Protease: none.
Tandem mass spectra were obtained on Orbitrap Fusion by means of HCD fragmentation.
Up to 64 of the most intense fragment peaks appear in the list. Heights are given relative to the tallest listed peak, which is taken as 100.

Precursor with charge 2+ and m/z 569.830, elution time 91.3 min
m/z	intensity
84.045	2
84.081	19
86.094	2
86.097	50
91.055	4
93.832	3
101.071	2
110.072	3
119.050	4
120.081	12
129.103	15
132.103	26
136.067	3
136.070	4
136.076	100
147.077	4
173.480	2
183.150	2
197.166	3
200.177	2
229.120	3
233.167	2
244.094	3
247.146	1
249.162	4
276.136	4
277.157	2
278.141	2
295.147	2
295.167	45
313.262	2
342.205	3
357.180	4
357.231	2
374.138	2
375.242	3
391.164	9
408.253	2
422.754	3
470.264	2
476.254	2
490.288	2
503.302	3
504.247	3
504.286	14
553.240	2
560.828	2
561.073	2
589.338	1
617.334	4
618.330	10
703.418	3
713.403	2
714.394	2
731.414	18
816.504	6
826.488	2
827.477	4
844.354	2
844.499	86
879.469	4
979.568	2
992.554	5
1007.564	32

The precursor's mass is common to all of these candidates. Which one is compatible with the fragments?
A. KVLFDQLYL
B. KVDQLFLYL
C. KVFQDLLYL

It is C, KVFQDLLYL.

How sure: near certain, 99%
Marked peaks: 136.076 (immonium Y), 844.499 (b7), 86.097 (immonium L/I), 295.167 (y2), 1007.564 (b8), 132.103 (y1), 84.081 (immonium K-NH3), 731.414 (b6), 504.286 (b8(2+)), 120.081 (immonium F), 618.330 (b5), 391.164 (FQD internal), 816.504 (a7), 992.554 (y8-H2O), 276.136 (FQ internal), 827.477 (b7-NH3), 357.180 (QDL internal), 422.754 (b7(2+)), 504.247 (FQDL internal), 244.094 (QD internal), 342.205 (DLL internal), 703.418 (a6), 229.120 (DL internal), 375.242 (b3), 503.302 (b4), 560.828 (prec-H2O(2+)), 277.157 (y2-H2O), 826.488 (b7-H2O), 84.045 (immonium Q-NH3), 470.264 (QDLL internal), 713.403 (b6-H2O), 714.394 (b6-NH3), 200.177 (a2), 357.231 (b3-H2O), 408.253 (y3), 101.071 (immonium Q), 979.568 (a8), 247.146 (VF internal)